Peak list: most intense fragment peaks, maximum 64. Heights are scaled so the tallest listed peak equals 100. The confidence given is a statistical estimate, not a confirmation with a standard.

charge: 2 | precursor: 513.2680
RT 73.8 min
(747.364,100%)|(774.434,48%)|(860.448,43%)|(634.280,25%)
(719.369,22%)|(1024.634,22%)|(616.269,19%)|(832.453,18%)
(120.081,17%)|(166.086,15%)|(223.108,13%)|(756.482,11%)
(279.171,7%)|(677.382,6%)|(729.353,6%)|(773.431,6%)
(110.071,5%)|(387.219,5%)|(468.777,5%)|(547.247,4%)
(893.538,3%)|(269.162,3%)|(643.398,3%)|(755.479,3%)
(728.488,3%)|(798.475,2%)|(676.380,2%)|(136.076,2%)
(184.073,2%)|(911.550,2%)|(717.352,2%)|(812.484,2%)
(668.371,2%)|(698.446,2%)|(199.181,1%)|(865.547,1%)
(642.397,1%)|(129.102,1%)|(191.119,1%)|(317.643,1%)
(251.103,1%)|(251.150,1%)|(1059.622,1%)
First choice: RSSSESLIF
Match probability: 99%
Other possibilities: none close
Precursor mass error: +2.5 ppm | Bond coverage: 4 of 8 | From protein: Tensin-4 (TNS4, Q8IZW8) | Order not fixed by the main ion series: R1-E5
Matched peaks: 120.081 F immonium; 166.086 y_1; 279.171 y_2; 317.643 b_6(2+); 547.247 b_5; 616.269 b_6-H2O; 634.280 b_6; 719.369 a_7; 729.353 b_7-H2O; 747.364 b_7; 832.453 a_8; 860.448 b_8

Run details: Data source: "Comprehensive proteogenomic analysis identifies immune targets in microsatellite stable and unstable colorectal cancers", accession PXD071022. The biological source of the sample is Homo sapiens. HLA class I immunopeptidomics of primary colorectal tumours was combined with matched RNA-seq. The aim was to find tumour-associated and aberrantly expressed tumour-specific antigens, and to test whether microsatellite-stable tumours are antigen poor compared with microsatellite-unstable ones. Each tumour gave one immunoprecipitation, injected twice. The peptides were not produced by a protease digestion step. Run on Orbitrap Ascend.